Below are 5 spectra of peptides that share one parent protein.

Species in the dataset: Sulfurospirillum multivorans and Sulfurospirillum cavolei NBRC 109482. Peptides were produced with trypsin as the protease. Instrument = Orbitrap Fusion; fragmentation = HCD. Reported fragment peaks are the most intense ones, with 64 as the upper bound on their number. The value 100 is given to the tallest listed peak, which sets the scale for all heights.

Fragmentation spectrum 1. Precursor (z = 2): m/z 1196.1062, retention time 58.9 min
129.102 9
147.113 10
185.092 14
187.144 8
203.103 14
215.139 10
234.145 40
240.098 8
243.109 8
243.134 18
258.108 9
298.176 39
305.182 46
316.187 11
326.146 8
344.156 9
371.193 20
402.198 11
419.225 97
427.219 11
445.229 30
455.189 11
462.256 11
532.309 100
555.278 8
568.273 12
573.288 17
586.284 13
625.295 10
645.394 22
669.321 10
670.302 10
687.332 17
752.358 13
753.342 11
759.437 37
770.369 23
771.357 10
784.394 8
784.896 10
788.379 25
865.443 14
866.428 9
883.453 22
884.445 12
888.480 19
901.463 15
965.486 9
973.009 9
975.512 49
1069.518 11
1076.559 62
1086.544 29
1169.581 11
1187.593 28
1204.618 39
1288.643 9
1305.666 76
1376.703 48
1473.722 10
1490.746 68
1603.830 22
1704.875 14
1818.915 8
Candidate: TTLEQNTLNATQTSENILNASK 99%
Peak annotations: 129.102 (y1-H2O+), 147.113 (y1+), 185.092 (b2-H2O+), 187.144 (int(TL-CO)), 203.103 (b2+), 215.139 (int(TL)), 234.145 (y2+), 240.098 (int(EQ-H2O)), 243.109 (int(QN)), 243.134 (int(LE)), 258.108 (int(EQ)), 298.176 (b3-H2O+), 305.182 (y3+), 316.187 (b3+), 326.146 (int(QNT-H2O)), 344.156 (int(QNT)), 371.193 (int(LEQ)), 402.198 (y4-NH3+), 419.225 (y4+), 427.219 (b4-H2O+), 445.229 (b4+), 532.309 (y5+), 555.278 (b5-H2O+), 573.288 (b5+), 645.394 (y6+), 669.321 (b6-H2O+), 670.302 (b6-NH3+), 687.332 (b6+), 759.437 (y7+), 770.369 (b7-H2O+), 771.357 (b7-NH3+), 788.379 (b7+), 883.453 (b8-H2O+), 884.445 (b8-NH3+), 888.480 (y8+), 901.463 (b8+), 965.486 (y18-NH3++), 975.512 (y9+), 1069.518 (b10-NH3+), 1076.559 (y10+), 1086.544 (b10+), 1169.581 (b11-H2O+), 1187.593 (b11+), 1204.618 (y11+), 1288.643 (y12-NH3+), 1305.666 (y12+), 1376.703 (y13+), 1473.722 (y14-NH3+), 1490.746 (y14+), 1603.830 (y15+), 1704.875 (y16+), 1818.915 (y17+)

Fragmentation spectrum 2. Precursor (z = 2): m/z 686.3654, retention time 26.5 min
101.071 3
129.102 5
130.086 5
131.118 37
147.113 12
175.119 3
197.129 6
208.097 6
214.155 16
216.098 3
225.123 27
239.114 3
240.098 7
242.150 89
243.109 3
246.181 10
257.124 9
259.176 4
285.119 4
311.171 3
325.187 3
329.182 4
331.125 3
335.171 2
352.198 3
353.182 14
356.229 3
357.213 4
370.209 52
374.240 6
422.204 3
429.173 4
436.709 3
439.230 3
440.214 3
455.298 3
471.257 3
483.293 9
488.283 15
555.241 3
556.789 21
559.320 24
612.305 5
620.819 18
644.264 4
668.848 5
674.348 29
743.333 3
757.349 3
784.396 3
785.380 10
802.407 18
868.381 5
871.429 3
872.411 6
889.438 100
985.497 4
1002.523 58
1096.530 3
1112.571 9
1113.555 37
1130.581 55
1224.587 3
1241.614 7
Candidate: LQQLSQDANQVK 99%
Peak annotations: 101.071 (Imm-Q), 129.102 (y1-H2O+), 130.086 (y1-NH3+), 147.113 (y1+), 214.155 (a2+), 216.098 (int(SQ)), 225.123 (b2-NH3+), 242.150 (b2+), 243.109 (int(NQ)), 246.181 (y2+), 257.124 (int(QQ)), 311.171 (int(QLS-H2O)), 329.182 (int(QLS)), 331.125 (int(SQD)), 352.198 (b3-H2O+), 353.182 (b3-NH3+), 356.229 (y3-H2O+), 357.213 (y3-NH3+), 370.209 (b3+), 374.240 (y3+), 429.173 (int(QDAN)), 436.709 (y8-NH3++), 455.298 (a4+), 471.257 (y4-NH3+), 483.293 (b4+), 488.283 (y4+), 556.789 (y10-H2O++), 559.320 (y5+), 620.819 (y11-H2O++), 674.348 (y6+), 784.396 (y7-H2O+), 785.380 (y7-NH3+), 802.407 (y7+), 871.429 (y8-H2O+), 872.411 (y8-NH3+), 889.438 (y8+), 985.497 (y9-NH3+), 1002.523 (y9+), 1112.571 (y10-H2O+), 1113.555 (y10-NH3+), 1130.581 (y10+), 1241.614 (y11-NH3+)

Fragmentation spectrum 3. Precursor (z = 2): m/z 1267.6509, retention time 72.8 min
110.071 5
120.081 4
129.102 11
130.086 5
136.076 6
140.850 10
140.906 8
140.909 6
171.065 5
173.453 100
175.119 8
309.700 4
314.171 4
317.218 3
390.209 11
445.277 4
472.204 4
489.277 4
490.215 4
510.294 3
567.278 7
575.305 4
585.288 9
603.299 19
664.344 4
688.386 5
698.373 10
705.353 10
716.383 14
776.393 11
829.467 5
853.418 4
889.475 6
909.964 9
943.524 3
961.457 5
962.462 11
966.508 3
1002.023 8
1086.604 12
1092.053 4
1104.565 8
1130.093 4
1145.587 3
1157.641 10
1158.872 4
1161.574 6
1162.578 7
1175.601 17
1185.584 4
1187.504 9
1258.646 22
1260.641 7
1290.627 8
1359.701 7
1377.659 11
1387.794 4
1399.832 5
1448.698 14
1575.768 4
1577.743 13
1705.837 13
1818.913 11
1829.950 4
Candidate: ISTTEAIIKEASDASQIASEVSQR 99%
Peak annotations: 175.119 (y1+), 314.171 (int(EAI)), 390.209 (y3+), 489.277 (y4+), 575.305 (a6+), 585.288 (b6-H2O+), 603.299 (b6+), 688.386 (a7+), 698.373 (b7-H2O+), 705.353 (y6+), 716.383 (b7+), 776.393 (y7+), 829.467 (b8+), 853.418 (y16++), 889.475 (y8+), 909.964 (y17++), 966.508 (y18++), 1002.023 (y19++), 1086.604 (b10+), 1104.565 (y10+), 1157.641 (b11+), 1175.601 (y11+), 1258.646 (p-H2O++), 1290.627 (y12+), 1359.701 (b13+), 1377.659 (y13+), 1448.698 (y14+), 1577.743 (y15+), 1705.837 (y16+), 1818.913 (y17+), 1829.950 (b18+)

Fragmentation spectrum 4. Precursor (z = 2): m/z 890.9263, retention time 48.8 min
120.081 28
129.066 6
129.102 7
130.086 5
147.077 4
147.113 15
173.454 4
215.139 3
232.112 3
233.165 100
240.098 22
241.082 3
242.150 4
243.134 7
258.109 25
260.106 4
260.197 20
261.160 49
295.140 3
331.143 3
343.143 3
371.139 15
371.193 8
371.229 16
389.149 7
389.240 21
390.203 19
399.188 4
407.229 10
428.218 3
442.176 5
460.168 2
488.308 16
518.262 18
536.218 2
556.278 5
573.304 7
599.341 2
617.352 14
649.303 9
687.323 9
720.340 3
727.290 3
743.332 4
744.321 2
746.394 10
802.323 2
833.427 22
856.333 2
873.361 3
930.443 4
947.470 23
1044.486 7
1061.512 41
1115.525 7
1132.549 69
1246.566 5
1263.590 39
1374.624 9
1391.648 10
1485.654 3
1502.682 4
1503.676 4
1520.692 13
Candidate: FIEQMANNSEEVELK 99%
Peak annotations: 120.081 (Imm-F), 129.102 (y1-H2O+), 130.086 (y1-NH3+), 147.113 (y1+), 215.139 (int(IE-CO)), 232.112 (int(QM-CO)), 233.165 (a2+), 240.098 (int(EQ-H2O)), 243.134 (int(IE)), 258.109 (int(EQ)), 260.106 (int(QM)), 260.197 (y2+), 261.160 (b2+), 331.143 (int(QMA)), 371.139 (int(EQM-H2O)), 371.193 (int(IEQ)), 371.229 (y3-H2O+), 389.149 (int(EQM)), 389.240 (y3+), 390.203 (b3+), 460.168 (int(NSEE)), 488.308 (y4+), 518.262 (b4+), 599.341 (y5-H2O+), 617.352 (y5+), 649.303 (b5+), 687.323 (y12-H2O++), 720.340 (b6+), 746.394 (y6+), 833.427 (y7+), 930.443 (y8-NH3+), 947.470 (y8+), 1044.486 (y9-NH3+), 1061.512 (y9+), 1115.525 (y10-NH3+), 1132.549 (y10+), 1246.566 (y11-NH3+), 1263.590 (y11+), 1391.648 (y12+), 1502.682 (y13-H2O+), 1503.676 (y13-NH3+), 1520.692 (y13+)

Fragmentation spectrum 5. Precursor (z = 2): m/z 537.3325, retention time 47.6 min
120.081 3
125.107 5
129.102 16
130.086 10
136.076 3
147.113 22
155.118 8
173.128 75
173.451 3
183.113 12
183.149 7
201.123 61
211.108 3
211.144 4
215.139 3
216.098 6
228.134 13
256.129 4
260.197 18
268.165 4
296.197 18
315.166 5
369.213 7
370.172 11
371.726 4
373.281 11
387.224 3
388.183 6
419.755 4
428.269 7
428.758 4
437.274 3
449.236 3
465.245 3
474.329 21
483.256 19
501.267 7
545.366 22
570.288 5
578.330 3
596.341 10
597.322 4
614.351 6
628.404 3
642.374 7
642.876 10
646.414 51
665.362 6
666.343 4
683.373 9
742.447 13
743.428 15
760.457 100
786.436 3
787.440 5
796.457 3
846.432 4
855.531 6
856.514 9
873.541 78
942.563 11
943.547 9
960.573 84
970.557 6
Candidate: LSLNTATIIK 99%
Peak annotations: 129.102 (y1-H2O+), 130.086 (y1-NH3+), 147.113 (y1+), 173.128 (a2+), 183.113 (b2-H2O+), 201.123 (b2+), 215.139 (int(TI)), 216.098 (int(NT)), 228.134 (int(LN)), 260.197 (y2+), 296.197 (b3-H2O+), 315.166 (int(SLN)), 371.726 (y7-H2O++), 373.281 (y3+), 387.224 (int(TATI)), 388.183 (int(NTAT)), 428.269 (y8-H2O++), 428.758 (y8-NH3++), 437.274 (y8++), 474.329 (y4+), 545.366 (y5+), 628.404 (y6-H2O+), 646.414 (y6+), 683.373 (b7-H2O+), 742.447 (y7-H2O+), 743.428 (y7-NH3+), 760.457 (y7+), 796.457 (b8-H2O+), 855.531 (y8-H2O+), 856.514 (y8-NH3+), 873.541 (y8+), 942.563 (y9-H2O+), 943.547 (y9-NH3+), 960.573 (y9+)

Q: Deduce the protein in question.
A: Methyl-accepting chemotaxis protein (SMUL_1608, A0AA86ANW8, Sulfurospirillum multivorans).

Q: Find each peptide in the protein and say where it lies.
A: TTLEQNTLNATQTSENILNASK (162-183), LQQLSQDANQVK (213-224), FIEQMANNSEEVELK (303-317), ISTTEAIIKEASDASQIASEVSQR (318-341), LSLNTATIIK (342-351).

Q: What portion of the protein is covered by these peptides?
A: Sequence coverage: 83/393 residues, 21%.